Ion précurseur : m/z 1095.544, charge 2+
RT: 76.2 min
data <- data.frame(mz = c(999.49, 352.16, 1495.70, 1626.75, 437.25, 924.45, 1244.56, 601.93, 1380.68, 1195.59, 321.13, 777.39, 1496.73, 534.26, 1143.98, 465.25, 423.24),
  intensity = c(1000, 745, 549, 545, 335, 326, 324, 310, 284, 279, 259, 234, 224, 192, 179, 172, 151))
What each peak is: 534.26 (y5), 777.39 (y8 +GSV), 924.45 (y9 +F), 1195.59 (y12 +GTL), 1380.68 (y14 +GQ), 1495.70 (y15 +D), 1626.75 (y16 +M), 352.16 (b3 +FGF), 465.25 (b4 +I), 437.25 (a4)
Sequences that fit:
1. FGFIVMDGQGTLFGSVSGNTR 90%
Modified residues: none
Theoretical neutral mass: 2189.0575 Da
Intensity explained: 60%
Bonds covered: 9 of 20
Taxon: Saccharomyces cerevisiae
Measured neutral mass: 2189.073 Da
Residues the ladder does not order: F1-F3, G8-Q9, G10-L12, G14-V16, S17-R21

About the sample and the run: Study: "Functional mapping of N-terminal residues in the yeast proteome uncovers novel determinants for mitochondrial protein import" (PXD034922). Species: Saccharomyces cerevisiae. The sample: strain: BY4741; material: cells; genotype: ARD1-protein A tagged; treatment: bait Ard1p (NatA); extract: IgG affinity purification of translating ribosomes (sel-TRAP). The peptides come from proteins digested with trypsin. Spectra were recorded on Q Exactive using HCD fragmentation.